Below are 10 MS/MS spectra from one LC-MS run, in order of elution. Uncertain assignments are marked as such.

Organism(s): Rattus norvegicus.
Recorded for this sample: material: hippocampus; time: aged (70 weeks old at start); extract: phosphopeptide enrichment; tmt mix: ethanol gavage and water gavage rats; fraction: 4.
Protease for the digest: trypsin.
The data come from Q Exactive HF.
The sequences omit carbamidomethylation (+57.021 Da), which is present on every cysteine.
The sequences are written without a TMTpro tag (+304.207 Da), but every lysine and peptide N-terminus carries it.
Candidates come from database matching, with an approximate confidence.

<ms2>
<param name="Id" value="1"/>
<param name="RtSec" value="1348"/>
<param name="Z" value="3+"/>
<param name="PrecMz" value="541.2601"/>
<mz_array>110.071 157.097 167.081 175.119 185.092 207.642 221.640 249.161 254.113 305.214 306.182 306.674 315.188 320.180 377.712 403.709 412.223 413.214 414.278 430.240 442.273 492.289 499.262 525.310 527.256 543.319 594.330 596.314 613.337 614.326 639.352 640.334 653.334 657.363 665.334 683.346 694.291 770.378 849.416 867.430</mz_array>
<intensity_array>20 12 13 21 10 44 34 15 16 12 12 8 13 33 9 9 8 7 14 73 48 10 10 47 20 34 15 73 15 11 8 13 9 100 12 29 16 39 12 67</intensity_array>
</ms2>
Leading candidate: HTNPSSPS(ph)PGTR
Reliability: 99%
Cleavages seen: 7 of 11 | Protein match: Transforming growth factor, beta receptor associated protein 1 (Tgfbrap1, A0A0G2JV19) | Organism: Rattus norvegicus | Measured neutral mass: 1620.758 Da
Fragment annotation: Imm-H (110.071) | internal PS-CO (157.097) | internal PS-H2O (167.081) | y1 (175.119) | internal PS (185.092) | b1++ (221.640) | cleaved tag (305.214) | b3-H2O++ (320.180) | b4++ (377.712) | y4-NH3 (413.214) | a1 (414.278) | y4 (430.240) | b1 (442.273) | y5-H3PO4 (499.262) | b2-H2O (525.310) | b2 (543.319) | y6-H3PO4 (596.314) | b3-H2O (639.352) | b3-NH3 (640.334) | b3 (657.363) | y7-H3PO4 (683.346) | y6 (694.291) | y8-H3PO4 (770.378) | y9-H3PO4 (867.430)

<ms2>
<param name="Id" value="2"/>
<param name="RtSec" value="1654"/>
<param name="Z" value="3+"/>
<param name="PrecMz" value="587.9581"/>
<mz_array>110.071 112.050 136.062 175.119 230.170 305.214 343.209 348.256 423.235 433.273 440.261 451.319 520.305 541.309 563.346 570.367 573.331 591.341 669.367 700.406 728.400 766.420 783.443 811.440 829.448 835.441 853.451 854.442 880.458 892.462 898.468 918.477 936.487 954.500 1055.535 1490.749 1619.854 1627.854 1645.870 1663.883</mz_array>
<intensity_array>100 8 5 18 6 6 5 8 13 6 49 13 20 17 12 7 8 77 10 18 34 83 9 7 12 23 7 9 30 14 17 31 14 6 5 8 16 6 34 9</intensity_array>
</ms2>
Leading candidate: GASAHTS(ph)PQTPPAR
Reliability: 98%
Cleavages seen: 11 of 13 | Protein match: GTPase activating Rap/RanGAP domain-like 3 (Garnl3, A0A8I5ZUD1) | Organism: Rattus norvegicus | Measured neutral mass: 1760.852 Da
Fragment annotation: Imm-H (110.071) | y1 (175.119) | cleaved tag (305.214) | y3 (343.209) | y4-NH3 (423.235) | b2 (433.273) | y4 (440.261) | b3 (520.305) | y5 (541.309) | a4 (563.346) | b4-H2O (573.331) | b4 (591.341) | y6 (669.367) | a5 (700.406) | b5 (728.400) | y7 (766.420) | b6-H2O (811.440) | b6 (829.448) | y8-H3PO4 (835.441) | b7-H3PO4 (898.468) | y9-H3PO4 (936.487)

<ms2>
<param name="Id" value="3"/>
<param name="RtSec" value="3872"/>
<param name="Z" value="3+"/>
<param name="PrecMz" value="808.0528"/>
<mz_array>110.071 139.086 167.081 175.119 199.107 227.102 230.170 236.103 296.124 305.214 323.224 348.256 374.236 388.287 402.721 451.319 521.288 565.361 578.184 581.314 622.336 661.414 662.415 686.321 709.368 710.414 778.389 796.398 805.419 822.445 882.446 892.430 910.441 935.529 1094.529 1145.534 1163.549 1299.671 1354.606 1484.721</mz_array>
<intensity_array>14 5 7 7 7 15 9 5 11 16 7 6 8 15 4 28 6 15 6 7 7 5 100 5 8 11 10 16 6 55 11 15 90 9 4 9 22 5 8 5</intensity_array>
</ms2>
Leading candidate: SETSSNPSS(ph)PEICPNK
Reliability: 95%
Cleavages seen: 12 of 15 | Measured neutral mass: 2421.137 Da
Fragment annotation: internal PE-CO (199.107) | internal PE (227.102) | cleaved tag (305.214) | y1 (451.319) | b2 (521.288) | y2 (565.361) | internal PSS(ph)PE (578.184) | y7++ (581.314) | b3 (622.336) | y3 (662.415) | b4 (709.368) | b5-H2O (778.389) | b5 (796.398) | y4-NH3 (805.419) | y4 (822.445) | a6 (882.446) | b6-H2O (892.430) | b6 (910.441) | y5 (935.529) | b8 (1094.529) | b9-H3PO4 (1163.549)

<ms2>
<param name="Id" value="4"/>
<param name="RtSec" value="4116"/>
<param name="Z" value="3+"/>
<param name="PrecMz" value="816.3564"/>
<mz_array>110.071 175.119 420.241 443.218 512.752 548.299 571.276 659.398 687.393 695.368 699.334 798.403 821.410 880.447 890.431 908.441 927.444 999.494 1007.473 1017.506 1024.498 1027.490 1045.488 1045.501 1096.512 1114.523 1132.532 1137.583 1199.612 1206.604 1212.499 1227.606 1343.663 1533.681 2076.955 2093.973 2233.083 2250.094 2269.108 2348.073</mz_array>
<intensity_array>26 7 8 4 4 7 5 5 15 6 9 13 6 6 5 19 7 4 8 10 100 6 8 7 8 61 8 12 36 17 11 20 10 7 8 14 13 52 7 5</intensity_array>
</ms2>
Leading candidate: DQFGS(ph)SHS(ph)LPEVQQHMR
Reliability: 75%
Close rivals: DQFGSS(ph)HS(ph)LPEVQQHMR (confidence 25%)
Positional isomers that this scan does not fully resolve.
Protein match: Protein piccolo (Pclo, Q9JKS6) | Organism: Rattus norvegicus | Measured neutral mass: 2446.047 Da
Fragment annotation (top candidate): Imm-H (110.071) | y1 (175.119) | b1 (420.241) | y3 (443.218) | y8++ (512.752) | b2 (548.299) | y4 (571.276) | b3 (695.368) | y5 (699.334) | y6 (798.403) | b5-H3PO4 (821.410) | b6-H3PO4 (908.441) | y7 (927.444) | y8-NH3 (1007.473) | y8 (1024.498) | b7-H3PO4 (1045.501) | y9 (1137.583) | y10-H3PO4 (1206.604) | b8-H3PO4 (1212.499) | y11-H3PO4 (1343.663)

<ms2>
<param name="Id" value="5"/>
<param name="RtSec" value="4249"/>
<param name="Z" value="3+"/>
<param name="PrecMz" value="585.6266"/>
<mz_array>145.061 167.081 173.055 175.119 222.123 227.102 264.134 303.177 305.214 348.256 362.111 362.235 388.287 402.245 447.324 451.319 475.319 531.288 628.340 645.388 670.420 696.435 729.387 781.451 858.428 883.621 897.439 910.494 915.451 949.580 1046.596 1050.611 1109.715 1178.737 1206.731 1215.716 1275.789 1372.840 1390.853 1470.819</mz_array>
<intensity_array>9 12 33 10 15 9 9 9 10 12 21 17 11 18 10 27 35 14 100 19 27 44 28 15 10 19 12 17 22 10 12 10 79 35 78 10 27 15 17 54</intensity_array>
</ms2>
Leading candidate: GLTS(ph)PGETPEVGAR
Reliability: 85%
Close rivals: GLT(ph)SPGETPEVGAR (confidence 10%)
Positional isomers that this scan does not fully resolve.
Cleavages seen: 10 of 13 | Protein match: PHD finger protein 1 (Phf1, Q5XI49) | Organism: Rattus norvegicus | Measured neutral mass: 1753.858 Da
Fragment annotation (top candidate): y1 (175.119) | y3 (303.177) | cleaved tag (305.214) | b1 (362.235) | y4 (402.245) | a2 (447.324) | b2 (475.319) | y5 (531.288) | y6 (628.340) | b4-H3PO4 (645.388) | y7 (729.387) | y8 (858.428) | b6 (897.439) | y9 (915.451)

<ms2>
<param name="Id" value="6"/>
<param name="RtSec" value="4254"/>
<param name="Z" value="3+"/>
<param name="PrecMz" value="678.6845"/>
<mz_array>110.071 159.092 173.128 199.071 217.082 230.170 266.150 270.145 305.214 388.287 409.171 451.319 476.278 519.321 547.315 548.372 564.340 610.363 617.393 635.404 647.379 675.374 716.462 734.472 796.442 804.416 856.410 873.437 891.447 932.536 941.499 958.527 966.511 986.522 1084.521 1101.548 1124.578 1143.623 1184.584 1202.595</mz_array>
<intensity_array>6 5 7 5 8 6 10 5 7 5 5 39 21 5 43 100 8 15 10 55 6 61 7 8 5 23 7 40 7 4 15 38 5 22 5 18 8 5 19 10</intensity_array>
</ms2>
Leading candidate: GNAQES(ph)LDTVSPK
Reliability: 85%
Close rivals: GNAQESLDT(ph)VSPK (confidence 15%)
Positional isomers that this scan does not fully resolve.
Cleavages seen: 8 of 12 | Protein match: Microtubule-associated protein 2 (Map2, P15146) | Organism: Rattus norvegicus | Measured neutral mass: 2033.032 Da
Fragment annotation (top candidate): internal DT-H2O (199.071) | internal DT (217.082) | cleaved tag (305.214) | y1 (451.319) | b2 (476.278) | a3 (519.321) | b3 (547.315) | y2 (548.372) | y3-H2O (617.393) | y3 (635.404) | a4 (647.379) | b4 (675.374) | y4-H2O (716.462) | y4 (734.472) | b5 (804.416) | b6-H3PO4 (873.437) | y6-H2O (932.536) | b7-H3PO4 (986.522) | b8-H3PO4 (1101.548) | b9-H3PO4 (1202.595)

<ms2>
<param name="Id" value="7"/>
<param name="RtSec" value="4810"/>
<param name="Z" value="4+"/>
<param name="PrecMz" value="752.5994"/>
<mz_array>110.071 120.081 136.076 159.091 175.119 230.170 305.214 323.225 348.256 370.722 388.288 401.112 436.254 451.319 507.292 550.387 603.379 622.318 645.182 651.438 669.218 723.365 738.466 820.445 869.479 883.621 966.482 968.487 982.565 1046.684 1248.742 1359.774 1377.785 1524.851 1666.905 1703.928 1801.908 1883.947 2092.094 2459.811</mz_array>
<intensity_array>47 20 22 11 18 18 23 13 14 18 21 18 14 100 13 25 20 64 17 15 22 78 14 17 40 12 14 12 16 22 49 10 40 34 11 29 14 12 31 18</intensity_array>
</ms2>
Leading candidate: MADTSS(ph)M(ox)DEDFESDYKK
Reliability: 60%
Close rivals: MADTS(ph)SM(ox)DEDFESDYKK (confidence 40%)
Positional isomers that this scan does not fully resolve.
Measured neutral mass: 3006.368 Da
Fragment annotation (top candidate): Imm-F (120.081) | Imm-Y (136.076) | cleaved tag (305.214) | b1 (436.254) | y1 (451.319) | b2 (507.292) | b3 (622.318) | b4 (723.365) | y8++ (820.445) | y2 (883.621) | y3 (1046.684) | y5 (1248.742) | y6-H2O (1359.774) | y6 (1377.785) | y7 (1524.851) | y10 (1883.947)

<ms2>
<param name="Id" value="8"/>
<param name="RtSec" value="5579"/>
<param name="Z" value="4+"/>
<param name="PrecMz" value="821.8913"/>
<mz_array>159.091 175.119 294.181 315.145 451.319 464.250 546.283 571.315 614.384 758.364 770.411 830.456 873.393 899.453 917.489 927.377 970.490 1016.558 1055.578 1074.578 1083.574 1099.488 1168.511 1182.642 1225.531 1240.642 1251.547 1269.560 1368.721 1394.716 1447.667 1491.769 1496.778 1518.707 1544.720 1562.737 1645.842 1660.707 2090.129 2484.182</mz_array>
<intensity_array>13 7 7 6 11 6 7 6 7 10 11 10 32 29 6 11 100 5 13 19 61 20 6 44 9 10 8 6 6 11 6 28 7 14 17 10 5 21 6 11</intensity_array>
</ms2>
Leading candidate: EHAQEAIVWQQPPVTS(ph)PEPLEDEDR
Reliability: 95%
Cleavages seen: 12 of 24 | Protein match: Protein phosphatase 1 regulatory subunit 16A (Ppp1r16a, A6HSC4) | Organism: Rattus norvegicus | Measured neutral mass: 3283.536 Da
Fragment annotation: Imm-W (159.091) | y1 (175.119) | internal PPV (294.181) | internal WQ (315.145) | b2 (571.315) | b4 (770.411) | y7 (873.393) | b5 (899.453) | b6 (970.490) | a7 (1055.578) | b7 (1083.574) | y9 (1099.488) | y10-H3PO4 (1168.511) | b8 (1182.642) | y11-H3PO4 (1269.560) | b9 (1368.721) | b10 (1496.778) | y14-H3PO4 (1562.737) | y14 (1660.707)

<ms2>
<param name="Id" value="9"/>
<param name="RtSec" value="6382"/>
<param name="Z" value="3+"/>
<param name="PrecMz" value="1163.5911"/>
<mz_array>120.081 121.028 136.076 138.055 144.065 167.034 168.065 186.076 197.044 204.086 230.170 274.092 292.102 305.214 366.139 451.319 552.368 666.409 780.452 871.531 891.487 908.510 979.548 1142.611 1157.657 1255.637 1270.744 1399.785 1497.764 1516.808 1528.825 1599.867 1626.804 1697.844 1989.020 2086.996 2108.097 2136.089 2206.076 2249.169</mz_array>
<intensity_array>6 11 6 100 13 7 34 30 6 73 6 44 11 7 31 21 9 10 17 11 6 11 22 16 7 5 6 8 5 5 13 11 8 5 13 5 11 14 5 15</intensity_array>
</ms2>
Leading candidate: RVESIS(ph)AQLEEASSTGGFLYAQNNTK
Reliability: 55%
Close rivals: RVES(ph)ISAQLEEASSTGGFLYAQNNTK (confidence 45%)
Positional isomers that this scan does not fully resolve.
Protein match: Kv channel-interacting protein 4 (Kcnip4, Q99MG9) | Organism: Rattus norvegicus | Measured neutral mass: 3487.751 Da
Fragment annotation (top candidate): Imm-F (120.081) | Imm-Y (136.076) | cleaved tag (305.214) | y1 (451.319) | y2 (552.368) | y3 (666.409) | y4 (780.452) | b5-H2O (871.531) | y5-NH3 (891.487) | y5 (908.510) | y6 (979.548) | y7 (1142.611) | b8-H3PO4 (1157.657) | b8 (1255.637) | b9-H3PO4 (1270.744) | b10-H3PO4 (1399.785) | b10 (1497.764) | y11 (1516.808) | b11-H3PO4 (1528.825) | b12-H3PO4 (1599.867) | b11 (1626.804) | b12 (1697.844) | b17-H3PO4 (1989.020) | b17 (2086.996) | b18-H3PO4 (2136.089) | b19-H3PO4 (2249.169)

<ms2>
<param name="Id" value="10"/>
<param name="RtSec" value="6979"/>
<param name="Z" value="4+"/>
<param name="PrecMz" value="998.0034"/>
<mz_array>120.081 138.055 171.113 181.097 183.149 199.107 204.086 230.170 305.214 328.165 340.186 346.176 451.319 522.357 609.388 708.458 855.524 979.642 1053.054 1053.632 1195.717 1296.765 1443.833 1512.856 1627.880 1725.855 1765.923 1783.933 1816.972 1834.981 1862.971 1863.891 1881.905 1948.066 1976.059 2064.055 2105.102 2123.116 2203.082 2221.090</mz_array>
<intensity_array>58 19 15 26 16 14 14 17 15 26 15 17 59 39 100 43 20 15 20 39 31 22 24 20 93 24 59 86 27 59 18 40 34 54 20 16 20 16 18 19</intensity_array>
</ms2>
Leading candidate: IKESETFS(ph)DSS(ph)PIEIIDEFPTFVSAK
Reliability: 65%
Close rivals: IKESETFS(ph)DS(ph)SPIEIIDEFPTFVSAK (confidence 15%); IKESETFSDS(ph)S(ph)PIEIIDEFPTFVSAK (confidence 15%)
Positional isomers that this scan does not fully resolve.
Protein match: Reticulon-4 (Rtn4, Q9JK11) | Organism: Rattus norvegicus | Measured neutral mass: 3987.984 Da
Fragment annotation (top candidate): Imm-F (120.081) | internal PT-CO (171.113) | internal PT-H2O (181.097) | internal PT (199.107) | cleaved tag (305.214) | internal FPT-H2O (328.165) | internal PIE (340.186) | internal FPT (346.176) | y1 (451.319) | y2 (522.357) | y3 (609.388) | y4 (708.458) | y5 (855.524) | b3 (979.642) | y7 (1053.632) | b5 (1195.717) | b6 (1296.765) | b7 (1443.833) | b8-H3PO4 (1512.856) | b9-H3PO4 (1627.880) | b9 (1725.855) | b11-H3PO4 (1881.905) | b14-H3PO4 (2221.090)